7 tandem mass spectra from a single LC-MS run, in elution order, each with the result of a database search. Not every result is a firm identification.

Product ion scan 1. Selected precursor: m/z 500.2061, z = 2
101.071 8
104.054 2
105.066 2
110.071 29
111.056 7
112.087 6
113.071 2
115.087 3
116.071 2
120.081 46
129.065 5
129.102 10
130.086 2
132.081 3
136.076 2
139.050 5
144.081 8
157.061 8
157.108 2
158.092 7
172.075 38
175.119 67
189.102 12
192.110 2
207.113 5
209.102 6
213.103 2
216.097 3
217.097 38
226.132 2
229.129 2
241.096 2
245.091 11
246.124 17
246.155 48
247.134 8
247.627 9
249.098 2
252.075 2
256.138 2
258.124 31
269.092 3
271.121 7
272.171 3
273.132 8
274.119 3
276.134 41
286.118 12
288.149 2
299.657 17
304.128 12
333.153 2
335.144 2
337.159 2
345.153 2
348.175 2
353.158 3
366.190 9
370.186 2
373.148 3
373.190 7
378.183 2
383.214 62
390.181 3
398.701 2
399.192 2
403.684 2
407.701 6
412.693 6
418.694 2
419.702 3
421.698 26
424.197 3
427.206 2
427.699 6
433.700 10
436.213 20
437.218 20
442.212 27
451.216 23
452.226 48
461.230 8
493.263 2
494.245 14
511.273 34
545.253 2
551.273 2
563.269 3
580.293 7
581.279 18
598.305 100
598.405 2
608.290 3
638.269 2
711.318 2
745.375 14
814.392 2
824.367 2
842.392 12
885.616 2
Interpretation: SS(+79.97)FSQHAR
Match probability: 0.95
Molecular formula: C38H59N14O16P; Calculated mass: 998.3971 Da
Ions assigned: 101.071 (immonium Q), 110.071 (immonium H), 112.087 (immonium R-NH3), 120.081 (immonium F), 157.061 (b2-H3PO4), 157.108 (y1-H2O), 158.092 (y1-NH3), 175.119 (y1), 209.102 (internal HA), 216.097 (internal SQ), 229.129 (y2-NH3), 246.155 (y2), 247.627 (y4-NH3^2), 256.138 (y4^2), 299.657 (y5^2), 304.128 (b3-H3PO4), 335.144 (internal SQH-H2O), 337.159 (internal QHA), 353.158 (internal SQH), 366.190 (y3-NH3), 373.190 (y6^2), 383.214 (y3), 407.701 (y7-H3PO4^2), 451.216 (prec-H3PO4^2), 493.263 (y4-H2O), 494.245 (y4-NH3), 511.273 (y4), 580.293 (y5-H2O), 581.279 (y5-NH3), 598.305 (y5), 745.375 (y6), 814.392 (y7-H3PO4)

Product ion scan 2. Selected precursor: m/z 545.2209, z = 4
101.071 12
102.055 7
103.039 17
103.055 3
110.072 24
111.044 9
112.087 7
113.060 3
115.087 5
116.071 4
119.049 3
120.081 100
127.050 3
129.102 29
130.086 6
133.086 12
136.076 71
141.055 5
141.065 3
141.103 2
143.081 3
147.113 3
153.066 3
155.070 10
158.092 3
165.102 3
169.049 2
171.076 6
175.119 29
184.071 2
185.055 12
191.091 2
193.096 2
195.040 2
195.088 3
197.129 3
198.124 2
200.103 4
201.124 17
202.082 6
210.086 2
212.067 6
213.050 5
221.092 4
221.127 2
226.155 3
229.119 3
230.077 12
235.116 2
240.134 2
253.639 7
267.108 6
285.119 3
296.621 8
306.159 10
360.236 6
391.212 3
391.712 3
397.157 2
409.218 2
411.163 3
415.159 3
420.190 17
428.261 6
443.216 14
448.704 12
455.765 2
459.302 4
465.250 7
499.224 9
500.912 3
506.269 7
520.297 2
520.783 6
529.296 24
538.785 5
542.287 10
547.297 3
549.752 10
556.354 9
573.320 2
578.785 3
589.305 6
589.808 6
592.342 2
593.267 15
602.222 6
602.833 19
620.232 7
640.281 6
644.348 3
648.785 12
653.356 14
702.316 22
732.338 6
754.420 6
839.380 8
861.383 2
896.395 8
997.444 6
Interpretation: YGDGGS(+79.97)TFQSTTGHC(+57.02)VHMR
Match probability: 0.65
Not ruled out: YGDGGST(+79.97)FQSTTGHC(+57.02)VHMR, 0.30
The fragments leave the site open.
Ions assigned (first sequence): 101.071 (immonium Q), 110.072 (immonium H), 112.087 (immonium R-NH3), 120.081 (immonium F), 136.076 (immonium Y), 158.092 (y1-NH3), 175.119 (y1), 193.096 (a2), 195.088 (internal GH), 221.092 (b2), 230.077 (internal GDG), 306.159 (y2), 420.190 (y6^2), 443.216 (y3), 448.704 (y7^2), 499.224 (y8^2), 542.287 (y4), 549.752 (y9^2), 593.267 (y10^2), 620.232 (b7-H3PO4), 648.785 (y11-NH3^2), 702.316 (y5), 839.380 (y6), 896.395 (y7), 997.444 (y8)

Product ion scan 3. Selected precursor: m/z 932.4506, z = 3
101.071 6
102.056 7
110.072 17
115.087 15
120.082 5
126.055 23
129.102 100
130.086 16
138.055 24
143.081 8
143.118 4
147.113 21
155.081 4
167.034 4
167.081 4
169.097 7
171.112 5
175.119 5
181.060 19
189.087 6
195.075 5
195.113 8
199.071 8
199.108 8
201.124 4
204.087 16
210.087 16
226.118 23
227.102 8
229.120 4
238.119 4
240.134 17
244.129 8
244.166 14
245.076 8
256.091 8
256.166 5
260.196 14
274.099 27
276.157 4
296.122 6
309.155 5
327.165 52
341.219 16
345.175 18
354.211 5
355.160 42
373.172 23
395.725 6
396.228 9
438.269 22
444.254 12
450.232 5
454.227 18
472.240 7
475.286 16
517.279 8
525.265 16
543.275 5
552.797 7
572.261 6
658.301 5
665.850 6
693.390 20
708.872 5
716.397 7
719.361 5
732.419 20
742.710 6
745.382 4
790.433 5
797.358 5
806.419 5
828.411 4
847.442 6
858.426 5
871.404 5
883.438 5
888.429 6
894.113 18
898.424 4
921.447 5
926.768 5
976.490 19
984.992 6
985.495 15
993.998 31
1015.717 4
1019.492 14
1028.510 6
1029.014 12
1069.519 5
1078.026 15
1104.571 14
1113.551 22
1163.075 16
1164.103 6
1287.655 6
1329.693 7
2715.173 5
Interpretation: ESGVVAVS(+79.97)PEKSESPQKEDGLSSQLK
Match probability: 0.85
Not ruled out: ESGVVAVSPEKS(+79.97)ESPQKEDGLSSQLK, 0.05
The fragments leave the site open.
Molecular formula: C114H192N31O48P; Calculated mass: 2794.3274 Da
Ions assigned (first sequence): 101.071 (immonium Q), 102.056 (a1), 129.102 (y1-H2O), 130.086 (y1-NH3), 147.113 (y1), 189.087 (a2), 199.071 (b2-H2O), 226.118 (internal SGV-H2O), 244.129 (internal SGV), 256.091 (b3-H2O), 256.166 (internal GVV), 260.196 (y2), 274.099 (b3), 345.175 (a4), 354.211 (internal PQK), 355.160 (b4-H2O), 373.172 (b4), 454.227 (b5-H2O), 472.240 (b5), 475.286 (y4), 525.265 (b6-H2O), 543.275 (b6), 552.797 (y10^2), 658.301 (internal PEKSES), 708.872 (y13^2), 732.419 (y7), 847.442 (y8), 926.768 (prec-NH3^3), 976.490 (y9), 984.992 (y18-H2O^2), 985.495 (y18-NH3^2), 993.998 (y18^2), 1028.510 (y19-H3PO4^2), 1029.014 (y19-H3PO4^2+i), 1104.571 (y10), 1113.551 (y21-H3PO4^2), 1329.693 (y12)

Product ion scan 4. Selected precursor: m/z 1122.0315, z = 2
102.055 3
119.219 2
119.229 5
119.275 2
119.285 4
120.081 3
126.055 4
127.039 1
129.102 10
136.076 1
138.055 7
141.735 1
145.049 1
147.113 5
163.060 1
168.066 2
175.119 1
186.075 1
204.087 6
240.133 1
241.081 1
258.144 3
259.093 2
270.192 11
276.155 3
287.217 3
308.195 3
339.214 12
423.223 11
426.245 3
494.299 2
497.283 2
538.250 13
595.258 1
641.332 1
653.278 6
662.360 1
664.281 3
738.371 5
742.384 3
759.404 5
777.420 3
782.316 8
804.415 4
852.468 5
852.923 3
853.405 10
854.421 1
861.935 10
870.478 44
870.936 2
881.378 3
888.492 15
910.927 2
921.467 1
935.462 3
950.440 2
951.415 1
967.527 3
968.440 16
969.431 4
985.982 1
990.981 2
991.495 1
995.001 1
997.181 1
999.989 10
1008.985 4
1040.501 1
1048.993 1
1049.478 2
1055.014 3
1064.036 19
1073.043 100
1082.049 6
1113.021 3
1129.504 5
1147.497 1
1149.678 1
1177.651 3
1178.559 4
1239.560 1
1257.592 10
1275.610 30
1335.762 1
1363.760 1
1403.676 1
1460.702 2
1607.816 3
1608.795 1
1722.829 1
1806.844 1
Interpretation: RLS(+79.97)SASTGKPPLSVEDDFEK
Match probability: 0.85
Not ruled out: RLSS(+79.97)ASTGKPPLSVEDDFEK, 0.15
The fragments leave the site open.
Molecular formula: C93H152N25O37P; Calculated mass: 2242.0519 Da
Ions assigned (first sequence): 102.055 (immonium E), 120.081 (immonium F), 129.102 (y1-H2O), 147.113 (y1), 258.144 (y2-H2O), 270.192 (b2), 276.155 (y2), 308.195 (internal PPL), 339.214 (b3-H3PO4), 423.223 (y3), 426.245 (b4-H3PO4), 494.299 (internal PPLSV), 497.283 (b5-H3PO4), 538.250 (y4), 595.258 (b5), 653.278 (y5), 664.281 (b6-H2O), 742.384 (b8-H3PO4), 782.316 (y6), 804.415 (b16-H3PO4^2), 853.405 (b16^2), 861.935 (b17-H3PO4^2), 870.478 (b9-H3PO4), 881.378 (y7), 910.927 (b17^2), 935.462 (b18-H3PO4^2), 950.440 (b9-H2O), 951.415 (b9-NH3), 967.527 (b10-H3PO4), 968.440 (b9), 995.001 (y19-H3PO4^2), 999.989 (b19-H3PO4^2), 1048.993 (b19^2), 1073.043 (prec-H3PO4^2), 1113.021 (prec-H2O^2), 1177.651 (b12-H3PO4), 1178.559 (y10), 1257.592 (y11-H2O), 1275.610 (y11), 1363.760 (b14-H3PO4), 1460.702 (y13), 1607.816 (b16-H3PO4), 1806.844 (y17)

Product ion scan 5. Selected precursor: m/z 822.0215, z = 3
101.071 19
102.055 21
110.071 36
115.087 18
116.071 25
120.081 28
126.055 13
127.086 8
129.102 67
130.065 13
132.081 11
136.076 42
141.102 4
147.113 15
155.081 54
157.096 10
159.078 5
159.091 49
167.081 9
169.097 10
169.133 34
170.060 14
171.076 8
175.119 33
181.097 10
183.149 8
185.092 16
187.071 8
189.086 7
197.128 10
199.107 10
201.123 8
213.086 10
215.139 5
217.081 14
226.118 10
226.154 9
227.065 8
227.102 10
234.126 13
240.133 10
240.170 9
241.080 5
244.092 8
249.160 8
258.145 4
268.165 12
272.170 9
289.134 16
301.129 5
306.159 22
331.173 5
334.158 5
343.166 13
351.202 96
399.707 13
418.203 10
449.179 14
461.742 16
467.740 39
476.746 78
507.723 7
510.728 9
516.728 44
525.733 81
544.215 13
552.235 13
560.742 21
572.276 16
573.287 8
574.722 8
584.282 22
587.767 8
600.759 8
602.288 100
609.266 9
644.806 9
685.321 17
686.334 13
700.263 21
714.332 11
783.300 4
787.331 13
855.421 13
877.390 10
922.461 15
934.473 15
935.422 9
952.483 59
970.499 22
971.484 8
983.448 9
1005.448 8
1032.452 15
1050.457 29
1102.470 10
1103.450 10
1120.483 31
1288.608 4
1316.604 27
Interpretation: WFKDHYQDPVPGIT(+79.97)PSSSS(+79.97)R
Match probability: 0.45
Not ruled out: WFKDHYQDPVPGIT(+79.97)PSSS(+79.97)SR, 0.30; WFKDHYQDPVPGIT(+79.97)PSS(+79.97)SSR, 0.15
The fragments leave the site open.
Ions assigned (first sequence): 101.071 (immonium Q), 110.071 (immonium H), 120.081 (immonium F), 136.076 (immonium Y), 159.091 (immonium W), 175.119 (y1), 268.165 (internal PGI), 306.159 (a2), 331.173 (y3-H3PO4), 334.158 (b2), 351.202 (internal PVPG), 418.203 (y4-H3PO4), 449.179 (internal PGIT(+79.97)), 525.733 (y10-H3PO4^2), 544.215 (internal DHYQ), 552.235 (b8-NH3^2), 560.742 (b8^2), 574.722 (y10^2), 600.759 (b9-NH3^2), 602.288 (y6-H3PO4), 609.266 (b9^2), 686.334 (a5), 700.263 (y6), 714.332 (b5), 783.300 (y7-H3PO4), 877.390 (b6), 1005.448 (b7), 1050.457 (y10-H3PO4), 1102.470 (b8-H2O), 1103.450 (b8-NH3), 1120.483 (b8), 1288.608 (a10), 1316.604 (b10)

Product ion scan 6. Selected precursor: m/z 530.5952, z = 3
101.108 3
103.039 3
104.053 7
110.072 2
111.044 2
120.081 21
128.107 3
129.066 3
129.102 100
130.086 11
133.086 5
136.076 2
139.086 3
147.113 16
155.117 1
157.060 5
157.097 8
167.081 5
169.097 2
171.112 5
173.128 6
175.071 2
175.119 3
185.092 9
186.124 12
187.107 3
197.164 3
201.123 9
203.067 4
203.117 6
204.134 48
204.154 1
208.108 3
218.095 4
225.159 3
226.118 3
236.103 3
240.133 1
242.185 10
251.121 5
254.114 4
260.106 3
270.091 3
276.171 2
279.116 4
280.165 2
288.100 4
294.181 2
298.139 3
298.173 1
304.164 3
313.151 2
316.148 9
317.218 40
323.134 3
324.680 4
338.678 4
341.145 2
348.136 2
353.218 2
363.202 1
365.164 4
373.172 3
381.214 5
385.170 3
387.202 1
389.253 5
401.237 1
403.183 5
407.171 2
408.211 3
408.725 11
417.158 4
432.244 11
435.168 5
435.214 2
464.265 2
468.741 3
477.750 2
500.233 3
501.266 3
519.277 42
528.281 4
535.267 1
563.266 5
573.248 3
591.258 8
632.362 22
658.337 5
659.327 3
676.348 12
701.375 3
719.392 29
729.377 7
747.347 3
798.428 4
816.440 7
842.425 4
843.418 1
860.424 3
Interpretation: LKFMSS(+79.97)PSLSDLGK
Match probability: 0.70
Not ruled out: LKFMS(+79.97)SPSLSDLGK, 0.30
The fragments leave the site open.
Ions assigned (first sequence): 101.108 (immonium K), 104.053 (immonium M), 120.081 (immonium F), 129.102 (y1-H2O), 130.086 (y1-NH3), 147.113 (y1), 157.097 (internal PS-CO), 167.081 (internal PS-H2O), 171.112 (internal LG), 173.128 (internal SL-CO), 175.071 (internal SD-CO), 185.092 (internal PS), 186.124 (b3-H2O^2), 187.107 (y2-NH3), 201.123 (internal SL), 203.067 (internal SD), 204.134 (y2), 225.159 (b2-NH3), 242.185 (b2), 251.121 (internal FM-CO), 276.171 (internal KF), 279.116 (internal FM), 280.165 (internal PSL-H2O), 298.139 (internal LSD-H2O), 298.173 (internal PSL), 304.164 (b5^2), 316.148 (internal LSD), 317.218 (y3), 338.678 (b6-H3PO4^2), 373.172 (internal SDLG), 387.202 (b7-H3PO4^2), 389.253 (b3), 403.183 (internal SLSD), 408.725 (y8^2), 432.244 (y4), 500.233 (internal PSLSD), 501.266 (y5-H2O), 519.277 (y5), 632.362 (y6), 676.348 (b6-H3PO4), 701.375 (y7-H2O), 719.392 (y7), 798.428 (y8-H2O), 816.440 (y8), 860.424 (b8-H3PO4)

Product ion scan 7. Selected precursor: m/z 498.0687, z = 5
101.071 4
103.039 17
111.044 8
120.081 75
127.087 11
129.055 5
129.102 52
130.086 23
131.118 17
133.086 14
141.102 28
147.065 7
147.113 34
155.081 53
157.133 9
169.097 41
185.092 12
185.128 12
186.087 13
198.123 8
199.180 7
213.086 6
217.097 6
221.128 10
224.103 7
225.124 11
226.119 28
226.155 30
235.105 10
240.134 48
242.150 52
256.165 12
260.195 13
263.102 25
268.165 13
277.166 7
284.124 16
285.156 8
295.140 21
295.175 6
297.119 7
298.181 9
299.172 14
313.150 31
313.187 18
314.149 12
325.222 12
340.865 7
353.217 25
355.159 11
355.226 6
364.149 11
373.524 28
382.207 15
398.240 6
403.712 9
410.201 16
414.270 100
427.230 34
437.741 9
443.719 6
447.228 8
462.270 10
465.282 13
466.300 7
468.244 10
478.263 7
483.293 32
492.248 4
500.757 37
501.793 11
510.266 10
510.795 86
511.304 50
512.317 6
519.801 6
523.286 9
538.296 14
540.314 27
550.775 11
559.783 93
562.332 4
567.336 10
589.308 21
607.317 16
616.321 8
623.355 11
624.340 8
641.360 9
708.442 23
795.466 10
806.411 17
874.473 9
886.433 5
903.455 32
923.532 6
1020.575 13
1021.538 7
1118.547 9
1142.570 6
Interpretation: LQANLTFDPAALLPGASPKS(+79.97)PGLK
Match probability: 0.99
Molecular formula: C110H181N28O35P; Calculated mass: 2485.2982 Da
Ions assigned: 101.071 (immonium Q), 120.081 (immonium F), 127.087 (internal PG-CO), 129.102 (y1-H2O), 130.086 (y1-NH3), 141.102 (internal PA-CO), 147.113 (y1), 155.081 (internal PG), 157.133 (internal AL-CO), 169.097 (internal PA), 185.092 (internal SP), 185.128 (internal AL), 186.087 (internal AN), 213.086 (internal DP), 225.124 (b2-NH3), 226.119 (internal PGA), 226.155 (internal PK), 235.105 (internal FD-CO), 240.134 (internal PAA), 242.150 (b2), 256.165 (internal AAL), 260.195 (y2), 263.102 (internal FD), 268.165 (internal LPG), 284.124 (internal DPA), 295.175 (b3-H2O), 299.172 (internal ANL), 313.150 (internal PGAS), 313.187 (b3), 353.217 (internal PAAL), 355.159 (internal DPAA), 364.149 (internal TFD), 373.524 (y11^3), 398.240 (y8-H3PO4^2), 403.712 (y7^2), 410.201 (b4-NH3), 414.270 (y4), 427.230 (b4), 447.228 (y8^2), 462.270 (y10-H3PO4^2), 466.300 (internal PAALL), 483.293 (y5-H3PO4), 510.795 (y11-H3PO4^2), 512.317 (a5), 523.286 (b5-NH3), 538.296 (internal PGASPK), 540.314 (b5), 550.775 (y11-H2O^2), 559.783 (y11^2), 567.336 (y12-H3PO4^2), 607.317 (y12-H2O^2), 616.321 (y12^2), 623.355 (b6-H2O), 624.340 (b6-NH3), 641.360 (b6), 708.442 (y7-H3PO4), 795.466 (y8-H3PO4), 806.411 (y7), 886.433 (b8-NH3), 903.455 (b8), 923.532 (y10-H3PO4), 1020.575 (y11-H3PO4), 1021.538 (y20-H2O^2)

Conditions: The sample under study is from Homo sapiens. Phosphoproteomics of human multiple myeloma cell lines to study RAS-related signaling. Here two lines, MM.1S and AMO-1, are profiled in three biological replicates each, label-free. Digestion enzyme: trypsin. The fragmentation method was HCD, and the measurements were made on Q Exactive Plus.